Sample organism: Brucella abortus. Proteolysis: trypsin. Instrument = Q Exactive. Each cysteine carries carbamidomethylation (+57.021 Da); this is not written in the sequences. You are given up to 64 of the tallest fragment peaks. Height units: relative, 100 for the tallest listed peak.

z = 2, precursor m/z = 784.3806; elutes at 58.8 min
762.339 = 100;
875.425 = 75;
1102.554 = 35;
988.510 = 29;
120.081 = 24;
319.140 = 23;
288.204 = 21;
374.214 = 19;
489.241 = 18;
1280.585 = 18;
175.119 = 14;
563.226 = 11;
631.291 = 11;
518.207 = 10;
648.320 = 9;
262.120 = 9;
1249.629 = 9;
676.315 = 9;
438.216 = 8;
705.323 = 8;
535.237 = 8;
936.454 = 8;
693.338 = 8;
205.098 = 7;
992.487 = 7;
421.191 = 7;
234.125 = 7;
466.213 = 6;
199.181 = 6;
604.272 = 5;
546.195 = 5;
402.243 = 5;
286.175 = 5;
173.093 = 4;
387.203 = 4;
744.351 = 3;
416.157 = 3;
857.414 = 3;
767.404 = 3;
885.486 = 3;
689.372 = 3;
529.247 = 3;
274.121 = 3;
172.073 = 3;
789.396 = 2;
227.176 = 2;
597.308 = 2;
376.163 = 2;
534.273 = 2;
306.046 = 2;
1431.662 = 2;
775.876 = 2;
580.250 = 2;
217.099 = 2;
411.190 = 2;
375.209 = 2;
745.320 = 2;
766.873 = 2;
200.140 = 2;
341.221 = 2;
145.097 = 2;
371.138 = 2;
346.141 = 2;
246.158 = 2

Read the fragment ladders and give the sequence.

The neutral mass is 1566.747 Da for the 2+ precursor at m/z 784.3806.

Beginning at water plus a proton (19.018), read the y ions from the C-terminus:
y1 175.119: +156.101 = R
y2 246.158: +71.039 = A
y3 374.214: +128.056 = Q
y4 489.241: +115.027 = D
y5 604.272: +115.031 = D
y6 705.323: +101.051 = T
y7 762.339: +57.016 = G
y8 875.425: +113.086 = L/I
y9 988.510: +113.085 = L/I
y10 1102.554: +114.044 = N
y11 1249.629: +147.075 = F
MH+ exceeds the last y ion by 318.12, corresponding to a gap that this step does not resolve

b series from the N-terminal end, starting value H+ (1.007):
b2 205.098: +204.091 = perhaps F + G (order unknown)
b3 319.140: +114.042 = N
b4 466.213: +147.073 = F
b5 580.250: +114.037 = N
b6 693.338: +113.088 = L/I

Partial sequence: [gap 204.091]NFNLLGTDDQAR. Mass does not tell L from I, so L stands for either.

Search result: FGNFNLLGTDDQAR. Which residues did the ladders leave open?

204.091 Da is FG, whose residues add up to 204.090.
The whole peptide comes to 1566.743 Da, against 1566.747 measured.

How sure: firm
Identified fragments:
mz,ion
175.119,y1 +R
246.158,y2 +A
374.214,y3 +Q
489.241,y4 +D
604.272,y5 +D
705.323,y6 +T
762.339,y7 +G
875.425,y8 +L
438.216,y8++
988.510,y9 +L
1102.554,y10 +N
1249.629,y11 +F
205.098,b2 +FG
319.140,b3 +N
466.213,b4 +F
580.250,b5 +N
693.338,b6 +L
745.320,y7-NH3
857.414,y8-H2O
563.226,b5-NH3
676.315,b6-NH3
789.396,b7-NH3
775.876,parent-NH3++
172.073,int. GN
199.181,int. LL-CO
227.176,int. LL
234.125,int. NF-CO
262.120,int. NF
341.221,int. NLL
376.163,int. NFN
120.081,immonium F